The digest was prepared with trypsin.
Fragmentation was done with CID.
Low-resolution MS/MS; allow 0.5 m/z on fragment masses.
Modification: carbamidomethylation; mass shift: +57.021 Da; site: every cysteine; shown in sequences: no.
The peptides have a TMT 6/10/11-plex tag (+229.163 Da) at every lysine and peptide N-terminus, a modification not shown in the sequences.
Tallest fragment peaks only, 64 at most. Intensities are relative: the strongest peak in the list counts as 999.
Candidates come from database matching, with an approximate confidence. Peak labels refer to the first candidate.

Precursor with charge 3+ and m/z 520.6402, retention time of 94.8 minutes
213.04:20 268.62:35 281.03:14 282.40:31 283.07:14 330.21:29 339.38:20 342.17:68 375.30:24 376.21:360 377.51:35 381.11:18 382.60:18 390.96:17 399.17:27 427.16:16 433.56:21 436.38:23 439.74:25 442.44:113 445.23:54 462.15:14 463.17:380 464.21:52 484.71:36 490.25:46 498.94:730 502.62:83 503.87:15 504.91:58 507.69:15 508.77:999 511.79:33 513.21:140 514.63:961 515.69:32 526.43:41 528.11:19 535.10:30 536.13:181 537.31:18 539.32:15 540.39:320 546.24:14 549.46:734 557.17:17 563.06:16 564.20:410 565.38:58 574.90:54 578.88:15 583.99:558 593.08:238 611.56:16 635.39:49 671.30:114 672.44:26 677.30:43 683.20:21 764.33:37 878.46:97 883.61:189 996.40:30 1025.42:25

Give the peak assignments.
* 376.21 = y_1
* 463.17 = y_2
* 564.20 = y_3
* 677.30 = y_4
* 502.62 = y_7^2
* 671.30 = b_4
* 883.61 = b_6
* 996.40 = b_7
* 498.94 = b_7^2
* 549.46 = b_8^2
* 593.08 = b_9^2
* 540.39 = b_8-H2O^2
* 583.99 = b_9-H2O^2
* 442.44 = b_6^2 or b_2
* 514.63 = precursor-H2O^3
* 464.21 = y_2+i
* 565.38 = y_3+i
* 672.44 = b_4+i

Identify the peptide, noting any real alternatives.
VLDNPDLTSK 99%

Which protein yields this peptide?
Connector enhancer of kinase suppressor of ras 2 (CNKSR2, Q8WXI2, Homo sapiens), residues 975 to 984 (other genes whose proteins hold it: 1).

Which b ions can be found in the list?
b4, b6, b7, b8 and b9.